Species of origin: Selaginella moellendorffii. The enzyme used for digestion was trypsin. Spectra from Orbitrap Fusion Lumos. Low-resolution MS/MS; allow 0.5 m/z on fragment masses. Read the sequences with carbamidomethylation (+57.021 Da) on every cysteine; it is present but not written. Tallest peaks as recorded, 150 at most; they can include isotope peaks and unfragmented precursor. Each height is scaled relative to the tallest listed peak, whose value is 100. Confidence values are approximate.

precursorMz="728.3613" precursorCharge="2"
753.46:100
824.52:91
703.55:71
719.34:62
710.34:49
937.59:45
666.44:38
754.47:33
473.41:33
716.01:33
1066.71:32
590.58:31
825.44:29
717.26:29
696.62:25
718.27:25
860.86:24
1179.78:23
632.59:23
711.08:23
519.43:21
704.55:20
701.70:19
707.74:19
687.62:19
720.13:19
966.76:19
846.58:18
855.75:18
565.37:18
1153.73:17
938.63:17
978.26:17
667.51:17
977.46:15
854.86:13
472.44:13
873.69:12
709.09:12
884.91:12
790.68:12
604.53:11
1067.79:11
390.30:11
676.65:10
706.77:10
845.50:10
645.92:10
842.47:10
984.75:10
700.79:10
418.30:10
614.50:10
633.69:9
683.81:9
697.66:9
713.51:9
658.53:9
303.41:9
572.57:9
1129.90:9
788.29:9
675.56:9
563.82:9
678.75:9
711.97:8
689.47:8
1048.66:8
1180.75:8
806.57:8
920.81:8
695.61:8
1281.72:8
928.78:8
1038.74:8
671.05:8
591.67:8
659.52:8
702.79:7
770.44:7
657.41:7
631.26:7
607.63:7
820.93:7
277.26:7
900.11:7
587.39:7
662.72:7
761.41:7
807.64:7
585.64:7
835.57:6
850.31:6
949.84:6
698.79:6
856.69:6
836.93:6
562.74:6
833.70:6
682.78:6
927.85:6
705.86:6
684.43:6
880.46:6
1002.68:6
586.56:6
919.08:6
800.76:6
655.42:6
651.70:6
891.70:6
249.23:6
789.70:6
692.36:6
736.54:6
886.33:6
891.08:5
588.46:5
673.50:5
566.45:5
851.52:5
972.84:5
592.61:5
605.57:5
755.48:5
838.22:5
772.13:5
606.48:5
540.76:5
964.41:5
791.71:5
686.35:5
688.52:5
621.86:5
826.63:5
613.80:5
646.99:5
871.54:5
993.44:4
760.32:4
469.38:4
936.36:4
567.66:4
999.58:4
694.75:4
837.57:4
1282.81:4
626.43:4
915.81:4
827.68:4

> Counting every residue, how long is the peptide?
Peptide length = 12 residues.

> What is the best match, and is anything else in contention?
YLLELASTM[Oxidation]DQR, probability 0.99

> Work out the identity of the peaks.
249.23 a2, 277.26 b2, 303.41 y2, 390.30 b3, 418.30 y3, 519.43 b4, 565.37 y4, 566.45 y4 isotope, 590.58 y10(2+), 604.53 a5, 614.50 b5-H2O, 632.59 b5, 633.69 b5 isotope, 666.44 y5, 667.51 y5 isotope, 675.56 a6, 703.55 b6, 704.55 b6 isotope, 719.34 prec-H2O(2+), 753.46 y6, 754.47 y6 isotope, 790.68 b7, 791.71 b7 isotope, 806.57 y7-H2O, 824.52 y7, 825.44 y7 isotope, 873.69 b8-H2O, 891.70 b8, 937.59 y8, 938.63 y8 isotope, 1038.74 b9, 1048.66 y9-H2O, 1066.71 y9, 1067.79 y9 isotope, 1153.73 b10, 1179.78 y10, 1180.75 y10 isotope, 1281.72 b11, 1282.81 b11 isotope

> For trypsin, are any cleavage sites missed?
Missed sites: 0.